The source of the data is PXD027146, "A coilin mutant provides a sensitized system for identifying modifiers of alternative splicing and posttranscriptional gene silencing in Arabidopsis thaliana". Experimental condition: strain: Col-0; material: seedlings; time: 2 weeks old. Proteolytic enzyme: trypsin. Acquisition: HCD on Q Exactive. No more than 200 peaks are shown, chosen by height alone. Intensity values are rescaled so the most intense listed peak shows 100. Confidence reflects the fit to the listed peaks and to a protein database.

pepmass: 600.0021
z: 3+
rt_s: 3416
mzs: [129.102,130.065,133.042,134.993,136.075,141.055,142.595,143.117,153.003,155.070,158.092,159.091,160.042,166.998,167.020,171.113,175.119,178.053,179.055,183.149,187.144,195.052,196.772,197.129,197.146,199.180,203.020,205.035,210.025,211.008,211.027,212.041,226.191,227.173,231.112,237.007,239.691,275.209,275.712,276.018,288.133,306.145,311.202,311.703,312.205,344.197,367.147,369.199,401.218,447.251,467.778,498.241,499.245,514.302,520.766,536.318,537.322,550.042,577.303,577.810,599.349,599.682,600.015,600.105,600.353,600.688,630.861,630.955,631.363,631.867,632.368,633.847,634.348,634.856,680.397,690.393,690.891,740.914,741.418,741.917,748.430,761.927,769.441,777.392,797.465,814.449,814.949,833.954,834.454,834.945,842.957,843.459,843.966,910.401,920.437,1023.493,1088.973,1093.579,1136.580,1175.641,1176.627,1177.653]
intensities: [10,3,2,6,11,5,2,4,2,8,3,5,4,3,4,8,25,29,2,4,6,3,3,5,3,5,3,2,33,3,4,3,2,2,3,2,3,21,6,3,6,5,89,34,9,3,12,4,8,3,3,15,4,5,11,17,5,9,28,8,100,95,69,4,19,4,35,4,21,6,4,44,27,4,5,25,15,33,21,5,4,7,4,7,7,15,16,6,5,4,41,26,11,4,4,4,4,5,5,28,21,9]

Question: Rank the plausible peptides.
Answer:
  LGFTIILLTGRDEGHR	0.99

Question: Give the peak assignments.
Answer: 143.117 (a2) | 158.092 (y1-NH3) | 171.113 (b2) | 175.119 (y1) | 288.133 (int(GFT-H2O)) | 306.145 (int(GFT)) | 369.199 (y3) | 401.218 (b4-H2O) | 498.241 (y4) | 499.245 (y4 13C) | 514.302 (b5-H2O) | 520.766 (y9^2) | 577.303 (y10^2) | 577.810 (y10^2 13C) | 633.847 (y11^2) | 634.348 (y11^2 13C) | 690.393 (y12^2) | 690.891 (y12^2 13C) | 740.914 (y13^2) | 741.418 (y13^2 13C) | 741.917 (y13^2 13C2) | 814.449 (y14^2) | 814.949 (y14^2 13C) | 833.954 (y15-H2O^2) | 834.454 (y15-H2O^2 13C) | 842.957 (y15^2) | 843.459 (y15^2 13C) | 843.966 (y15^2 13C2) | 1023.493 (y9-NH3) | 1136.580 (y10-NH3)

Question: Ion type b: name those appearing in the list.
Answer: b2.

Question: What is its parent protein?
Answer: (thale cress) hypothetical protein (AT9943_LOCUS17021, A0A7G2F1H0), residues 162 to 177; the same sequence is also encoded elsewhere (other genes: 2).

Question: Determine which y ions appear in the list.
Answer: y1, y3, y4, y9, y10, y11, y12, y13, y14 and y15.